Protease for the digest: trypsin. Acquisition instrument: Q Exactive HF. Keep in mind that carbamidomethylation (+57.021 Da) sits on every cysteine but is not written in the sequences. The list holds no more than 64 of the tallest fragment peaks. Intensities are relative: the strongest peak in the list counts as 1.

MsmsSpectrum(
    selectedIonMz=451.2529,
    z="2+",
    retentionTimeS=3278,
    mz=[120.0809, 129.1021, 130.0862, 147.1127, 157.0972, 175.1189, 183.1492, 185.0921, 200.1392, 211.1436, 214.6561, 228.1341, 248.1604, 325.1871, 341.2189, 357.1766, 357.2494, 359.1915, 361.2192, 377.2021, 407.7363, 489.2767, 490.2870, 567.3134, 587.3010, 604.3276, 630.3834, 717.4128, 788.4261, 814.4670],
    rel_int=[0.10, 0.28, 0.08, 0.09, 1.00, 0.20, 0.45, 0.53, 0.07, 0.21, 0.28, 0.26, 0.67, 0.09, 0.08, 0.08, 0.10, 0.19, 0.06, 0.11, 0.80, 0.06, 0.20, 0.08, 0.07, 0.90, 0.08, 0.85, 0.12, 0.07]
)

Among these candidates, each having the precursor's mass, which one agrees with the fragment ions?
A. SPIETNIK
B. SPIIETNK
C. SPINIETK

It's C: SPINIETK.

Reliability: near certain
Peak annotations: [(147.1127, "y1"), (248.1604, "y2"), (377.2021, "y3"), (490.2870, "y4"), (604.3276, "y5"), (717.4128, "y6"), (814.4670, "y7"), (407.7363, "y7^2"), (185.0921, "b2"), (129.1021, "y1-H2O"), (130.0862, "y1-NH3"), (359.1915, "y3-H2O"), (587.3010, "y5-NH3"), (157.0972, "a2"), (183.1492, "int(PI-CO)"), (200.1392, "int(IN-CO)"), (211.1436, "int(PI)"), (228.1341, "int(IN)"), (325.1871, "int(PIN)"), (341.2189, "int(INI)"), (357.1766, "int(NIE)"), (567.3134, "int(PINIE)")]